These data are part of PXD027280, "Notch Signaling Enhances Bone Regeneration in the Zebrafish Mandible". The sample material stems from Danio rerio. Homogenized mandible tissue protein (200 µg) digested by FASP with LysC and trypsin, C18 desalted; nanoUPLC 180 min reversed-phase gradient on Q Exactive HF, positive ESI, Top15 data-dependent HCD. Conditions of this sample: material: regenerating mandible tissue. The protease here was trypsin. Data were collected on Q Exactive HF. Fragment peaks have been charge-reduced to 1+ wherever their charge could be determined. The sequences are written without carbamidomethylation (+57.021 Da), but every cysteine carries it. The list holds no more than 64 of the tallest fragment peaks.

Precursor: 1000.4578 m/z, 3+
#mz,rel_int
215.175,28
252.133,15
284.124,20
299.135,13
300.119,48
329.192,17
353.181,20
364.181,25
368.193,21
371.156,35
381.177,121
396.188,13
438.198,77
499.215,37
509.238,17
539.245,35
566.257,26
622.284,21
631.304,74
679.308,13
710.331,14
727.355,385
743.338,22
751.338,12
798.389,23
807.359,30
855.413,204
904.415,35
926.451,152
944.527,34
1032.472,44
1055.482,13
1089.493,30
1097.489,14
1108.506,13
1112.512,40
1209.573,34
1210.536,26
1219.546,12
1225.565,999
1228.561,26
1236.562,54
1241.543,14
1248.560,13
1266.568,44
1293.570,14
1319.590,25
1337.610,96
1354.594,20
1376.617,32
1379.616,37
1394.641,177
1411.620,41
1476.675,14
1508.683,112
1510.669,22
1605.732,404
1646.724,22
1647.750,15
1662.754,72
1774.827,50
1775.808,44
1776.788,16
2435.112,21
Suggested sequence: GAP[Oxidation]GPP[Oxidation]GPSGPQGFTGPPGEP[Oxidation]GEAGAP[Oxidation]GPMGPR, possible, 50% or GAP[Oxidation]GPP[Oxidation]GPSGPQGFTGPPGEP[Oxidation]GEAGAPGPM[Oxidation]GPR, unlikely, 15%
Positional isomers that this scan does not fully resolve.
Measured neutral mass: 2998.352 Da
Peak annotations (top candidate): [(329.19, "y3+"), (727.36, "y7+"), (364.18, "y7++"), (798.39, "y8+"), (855.41, "y9+"), (926.45, "y10+"), (1055.48, "y11+"), (1112.51, "y12+"), (1225.57, "y13+"), (1354.59, "y14+"), (1411.62, "y15+"), (1508.68, "y16+"), (1605.73, "y17+"), (1662.75, "y18+"), (1379.62, "y30++"), (299.14, "b4+"), (396.19, "b5+"), (509.24, "b6+"), (566.26, "b7+"), (807.36, "b10+"), (904.42, "b11+"), (1032.47, "b12+"), (1089.49, "b13+"), (1236.56, "b14+"), (1337.61, "b15+"), (1394.64, "b16+"), (710.33, "y7-NH3+"), (1219.55, "b14-NH3+"), (1319.59, "b15-H2O+"), (1376.62, "b16-H2O+"), (368.19, "a5+"), (252.13, "internal GPP"), (284.12, "internal PGE"), (300.12, "internal GEP[Oxidation]"), (353.18, "internal TGPP"), (371.16, "internal P[Oxidation]GEA"), (381.18, "internal P[Oxidation]GPP[Oxidation]"), (438.20, "internal P[Oxidation]GPP[Oxidation]G"), (499.22, "internal P[Oxidation]GEAGA")]